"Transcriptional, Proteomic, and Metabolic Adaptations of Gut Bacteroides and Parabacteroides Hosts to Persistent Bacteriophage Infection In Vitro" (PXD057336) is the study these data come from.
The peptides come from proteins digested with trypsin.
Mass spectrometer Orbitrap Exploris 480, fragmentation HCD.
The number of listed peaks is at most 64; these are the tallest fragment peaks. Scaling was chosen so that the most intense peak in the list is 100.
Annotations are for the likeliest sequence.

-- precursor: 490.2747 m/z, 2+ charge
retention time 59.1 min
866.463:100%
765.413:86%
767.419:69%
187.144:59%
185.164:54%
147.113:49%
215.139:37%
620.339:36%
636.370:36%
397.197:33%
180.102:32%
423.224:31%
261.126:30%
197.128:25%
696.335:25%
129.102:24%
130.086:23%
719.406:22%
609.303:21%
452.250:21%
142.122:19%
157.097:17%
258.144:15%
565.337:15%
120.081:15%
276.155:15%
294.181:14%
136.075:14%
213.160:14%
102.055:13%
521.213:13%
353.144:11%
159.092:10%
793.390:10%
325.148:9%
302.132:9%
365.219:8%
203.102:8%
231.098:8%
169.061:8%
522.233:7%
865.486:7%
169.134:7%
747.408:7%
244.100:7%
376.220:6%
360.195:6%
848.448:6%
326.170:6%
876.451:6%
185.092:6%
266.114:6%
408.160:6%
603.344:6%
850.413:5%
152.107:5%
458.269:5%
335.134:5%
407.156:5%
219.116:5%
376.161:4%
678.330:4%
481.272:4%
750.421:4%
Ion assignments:
| m/z | ion |
|---|---|
| 147.113 | y1 |
| 294.181 | y2 |
| 365.219 | y3 |
| 452.250 | y4 |
| 565.337 | y5 |
| 636.370 | y6 |
| 765.413 | y7 |
| 866.463 | y8 |
| 215.139 | b2 |
| 129.102 | y1-H2O |
| 130.086 | y1-NH3 |
| 747.408 | y7-H2O |
| 848.448 | y8-H2O |
| 197.128 | b2-H2O |
| 326.170 | b3-H2O |
| 187.144 | a2 |
| 481.272 | precursor-H2O++ |
| 203.102 | internal TE-CO |
| 231.098 | internal TE |
| 302.132 | internal TEA |
| 102.055 | immonium E |
| 120.081 | immonium F |
Ranking:
1. ITEALSAFK (prob. 99%)
Formula: C45H74N10O14 | Calculated monoisotopic mass: 978.5386 Da | Backbone bonds with an ion: 8 of 8 | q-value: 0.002 | Observed mass: 978.535 Da | Order taken from the database: none